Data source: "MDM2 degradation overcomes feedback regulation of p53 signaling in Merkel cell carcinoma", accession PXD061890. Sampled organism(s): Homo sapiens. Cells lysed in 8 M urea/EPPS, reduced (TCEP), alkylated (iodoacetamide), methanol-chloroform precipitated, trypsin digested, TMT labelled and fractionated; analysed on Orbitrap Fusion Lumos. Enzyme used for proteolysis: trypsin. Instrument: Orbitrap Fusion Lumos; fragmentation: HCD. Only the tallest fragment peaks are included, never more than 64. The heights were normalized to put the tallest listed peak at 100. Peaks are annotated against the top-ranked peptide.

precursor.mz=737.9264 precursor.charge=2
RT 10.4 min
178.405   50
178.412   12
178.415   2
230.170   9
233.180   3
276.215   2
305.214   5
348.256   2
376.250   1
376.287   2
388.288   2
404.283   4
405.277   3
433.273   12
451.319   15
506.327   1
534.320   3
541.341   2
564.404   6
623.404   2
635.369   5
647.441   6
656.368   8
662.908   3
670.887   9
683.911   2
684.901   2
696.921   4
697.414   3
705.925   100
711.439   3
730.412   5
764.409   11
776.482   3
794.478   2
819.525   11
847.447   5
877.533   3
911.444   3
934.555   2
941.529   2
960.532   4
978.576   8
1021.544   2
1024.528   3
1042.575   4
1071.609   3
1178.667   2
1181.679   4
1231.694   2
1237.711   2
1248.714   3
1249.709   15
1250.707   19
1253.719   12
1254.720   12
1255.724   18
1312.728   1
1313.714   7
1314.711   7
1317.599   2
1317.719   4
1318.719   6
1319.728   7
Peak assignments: 451.319 y1, 564.404 y2, 711.439 y3, 941.529 y5, 1042.575 y6, 433.273 b1, 534.320 b2, 635.369 b3, 764.409 b4, 911.444 b5, 1024.528 b6, 647.441 y3-CH4SO, 776.482 y4-CH4SO, 877.533 y5-CH4SO, 978.576 y6-CH4SO, 847.447 b5-CH4SO, 960.532 b6-CH4SO, 405.277 a1, 506.327 a2, 705.925 parent-CH4SO++, 305.214 cleaved tag
First choice: (tmtpro)-QTTEM(ox)LK(tmtpro)
P(correct): 0.99
PTMs: a TMTpro tag on the N-terminus, oxidation on M5 and a TMTpro tag on K7
Calculated monoisotopic mass: 1473.8358 Da
Error: +1.7 ppm
Cleavages seen: 6 of 6
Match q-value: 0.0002
Taxon: Homo sapiens
Order not fixed by the main ion series: none